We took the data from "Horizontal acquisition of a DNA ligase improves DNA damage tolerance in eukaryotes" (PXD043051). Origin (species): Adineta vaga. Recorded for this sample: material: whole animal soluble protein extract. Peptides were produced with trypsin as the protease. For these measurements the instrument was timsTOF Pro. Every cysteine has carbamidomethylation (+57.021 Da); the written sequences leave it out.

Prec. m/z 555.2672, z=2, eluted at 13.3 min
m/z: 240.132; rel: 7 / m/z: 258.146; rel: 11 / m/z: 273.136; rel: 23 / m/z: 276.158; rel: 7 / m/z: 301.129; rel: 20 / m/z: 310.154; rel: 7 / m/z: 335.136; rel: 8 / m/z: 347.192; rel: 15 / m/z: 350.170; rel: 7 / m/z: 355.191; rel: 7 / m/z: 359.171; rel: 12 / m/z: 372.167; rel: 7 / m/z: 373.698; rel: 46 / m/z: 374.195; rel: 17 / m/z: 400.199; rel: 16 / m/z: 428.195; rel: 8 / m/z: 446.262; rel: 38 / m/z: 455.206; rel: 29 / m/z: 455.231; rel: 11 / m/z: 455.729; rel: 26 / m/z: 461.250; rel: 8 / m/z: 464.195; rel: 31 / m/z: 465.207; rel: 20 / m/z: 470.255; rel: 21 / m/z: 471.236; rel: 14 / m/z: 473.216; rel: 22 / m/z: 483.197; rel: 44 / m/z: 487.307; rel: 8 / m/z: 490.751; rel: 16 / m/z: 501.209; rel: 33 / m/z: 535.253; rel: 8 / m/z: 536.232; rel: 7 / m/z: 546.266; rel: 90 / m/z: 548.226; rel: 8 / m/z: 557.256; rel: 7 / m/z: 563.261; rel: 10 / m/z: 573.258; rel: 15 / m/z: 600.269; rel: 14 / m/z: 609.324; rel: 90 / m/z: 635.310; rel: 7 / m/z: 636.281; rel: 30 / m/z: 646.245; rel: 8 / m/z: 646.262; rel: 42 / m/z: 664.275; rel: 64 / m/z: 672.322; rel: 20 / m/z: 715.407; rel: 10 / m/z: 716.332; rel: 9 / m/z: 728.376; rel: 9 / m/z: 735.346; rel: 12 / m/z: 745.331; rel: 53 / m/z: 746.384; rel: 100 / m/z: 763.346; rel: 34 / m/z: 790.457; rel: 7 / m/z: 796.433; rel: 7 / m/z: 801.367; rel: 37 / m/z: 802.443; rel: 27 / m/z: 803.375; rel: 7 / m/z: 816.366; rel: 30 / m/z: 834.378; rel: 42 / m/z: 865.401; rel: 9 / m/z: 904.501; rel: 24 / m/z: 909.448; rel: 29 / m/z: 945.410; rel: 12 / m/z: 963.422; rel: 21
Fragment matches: 276.158: y2 +EK, 347.192: y3 +A, 446.262: y4 +V, 609.324: y5 +Y, 746.384: y6 +H, 373.698: y6^2, 909.448: y7 +Y, 455.231: y7^2, 490.751: y8^2 +A, 501.209: b4, 664.275: b5 +Y, 763.346: b6 +V, 834.378: b7 +A, 963.422: b8 +E, 258.146: y2-H2O, 728.376: y6-H2O, 483.197: b4-H2O, 646.262: b5-H2O, 745.331: b6-H2O, 816.366: b7-H2O, 945.410: b8-H2O, 473.216: b8-H2O^2, 636.281: a5, 735.346: a6, 546.266: precursor-H2O^2, 273.136: internal YH-CO, 301.129: internal YH, 372.167: internal AYH, 400.199: internal HYV, 464.195: internal YHY, 471.236: internal HYVA, 563.261: internal YHYV
Proposed sequence: EAYHYVAEK (high)
Mods: none | Molecular formula: C51H72N12O16 | Calculated mass: 1108.5189 Da | Precursor mass error: +0.8 ppm | Intensity explained: 71% | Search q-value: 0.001